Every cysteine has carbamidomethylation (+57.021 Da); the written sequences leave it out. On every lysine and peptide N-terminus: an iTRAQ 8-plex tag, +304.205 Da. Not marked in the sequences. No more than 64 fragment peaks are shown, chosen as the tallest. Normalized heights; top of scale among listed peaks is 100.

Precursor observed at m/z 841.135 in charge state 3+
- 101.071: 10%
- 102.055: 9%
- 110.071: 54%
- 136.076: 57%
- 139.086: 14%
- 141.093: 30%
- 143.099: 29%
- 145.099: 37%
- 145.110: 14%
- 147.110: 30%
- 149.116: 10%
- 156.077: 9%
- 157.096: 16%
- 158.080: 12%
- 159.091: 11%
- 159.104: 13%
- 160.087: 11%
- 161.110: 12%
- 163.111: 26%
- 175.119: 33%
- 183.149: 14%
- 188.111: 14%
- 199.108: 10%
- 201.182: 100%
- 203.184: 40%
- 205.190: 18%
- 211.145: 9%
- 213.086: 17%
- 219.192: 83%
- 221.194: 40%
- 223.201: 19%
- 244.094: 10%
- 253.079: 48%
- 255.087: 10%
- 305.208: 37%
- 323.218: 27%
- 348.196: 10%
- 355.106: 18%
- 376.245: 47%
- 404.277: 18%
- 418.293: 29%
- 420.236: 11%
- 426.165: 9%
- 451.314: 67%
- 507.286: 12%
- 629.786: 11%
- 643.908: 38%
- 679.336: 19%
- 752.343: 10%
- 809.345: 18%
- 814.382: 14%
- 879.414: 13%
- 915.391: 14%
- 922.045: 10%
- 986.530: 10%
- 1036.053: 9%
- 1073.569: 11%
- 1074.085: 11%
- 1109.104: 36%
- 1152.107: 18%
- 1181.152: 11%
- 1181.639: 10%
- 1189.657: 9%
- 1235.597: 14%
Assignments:
mz,ion
101.071,imm Q
102.055,imm E
305.208,tag ion
376.245,b1
451.314,y1
507.286,b2
643.908,y9^2
679.336,b4
879.414,b6
922.045,y14^2
1036.053,b17^2
1073.569,y17^2
1235.597,b9
Candidate peptides:
#1 AMGDAEIQDGERLPLAVK (prob. 90%)
Modifications: only the fixed ones | Molecular formula: C95[13C]14H185N29[15N]2O34S | Calculated mass: 2520.3831 Da | Matched intensity: 21% | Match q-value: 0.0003 | Residues whose order the peaks leave open: G3-D4, A5-E6, I7-D9, G10-V17

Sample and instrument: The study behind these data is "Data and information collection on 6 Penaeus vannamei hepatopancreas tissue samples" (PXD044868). Material from Penaeus vannamei was analysed. Protease: trypsin. Tandem mass spectra were obtained on Q Exactive HF.